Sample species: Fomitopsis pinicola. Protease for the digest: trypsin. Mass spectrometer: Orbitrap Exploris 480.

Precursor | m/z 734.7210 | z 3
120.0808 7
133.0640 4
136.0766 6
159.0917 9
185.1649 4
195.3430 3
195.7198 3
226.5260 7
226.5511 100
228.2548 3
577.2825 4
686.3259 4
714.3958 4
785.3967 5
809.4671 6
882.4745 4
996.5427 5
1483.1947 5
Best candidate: VIVHAAAFPPDWIVNYFSR - toss-up
Neutral mass: 2201.141 Da
Annotation:
120.0808: F immonium
136.0766: Y immonium
159.0917: W immonium
185.1649: a2
686.3259: y5
785.3967: y6
809.4671: b8